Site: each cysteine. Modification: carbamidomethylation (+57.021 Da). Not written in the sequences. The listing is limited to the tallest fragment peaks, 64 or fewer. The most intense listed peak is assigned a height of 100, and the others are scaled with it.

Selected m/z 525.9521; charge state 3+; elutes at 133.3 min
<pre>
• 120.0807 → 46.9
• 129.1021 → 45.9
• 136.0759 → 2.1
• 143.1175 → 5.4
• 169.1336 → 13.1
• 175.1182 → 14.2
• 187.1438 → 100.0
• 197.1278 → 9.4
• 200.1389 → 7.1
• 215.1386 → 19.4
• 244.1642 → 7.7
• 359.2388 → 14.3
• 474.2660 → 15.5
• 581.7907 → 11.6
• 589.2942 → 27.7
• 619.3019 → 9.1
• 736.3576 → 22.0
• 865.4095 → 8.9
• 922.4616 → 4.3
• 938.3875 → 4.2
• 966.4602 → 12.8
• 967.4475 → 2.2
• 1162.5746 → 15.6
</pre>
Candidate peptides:
  TLAKPVTEFDDALR (confidence 0.50)
  TIAKPVTEFDDALR (confidence 0.50)
Precursor neutral mass: 1574.834 Da
Fragment ions (top candidate):
m/z 175.1182: y(1)
m/z 359.2388: y(3)
m/z 474.2660: y(4)
m/z 589.2942: y(5)
m/z 736.3576: y(6)
m/z 865.4095: y(7)
m/z 966.4602: y(8)
m/z 1162.5746: y(10)
m/z 581.7907: y(10)(2+)
m/z 215.1386: b(2)
m/z 197.1278: b(2)-H2O
m/z 187.1438: a(2)
m/z 200.1389: AK internal
m/z 120.0807: immonium F

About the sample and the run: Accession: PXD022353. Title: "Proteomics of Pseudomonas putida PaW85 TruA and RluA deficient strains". Source organism: Pseudomonas putida KT2440. Sample details: strain: PaW85 (KT2440 isogenic); material: whole cells; genotype: wild type; medium: M9 glucose + casamino acids; time: mid-log phase. The protease used was trypsin. Measured on LTQ Orbitrap XL.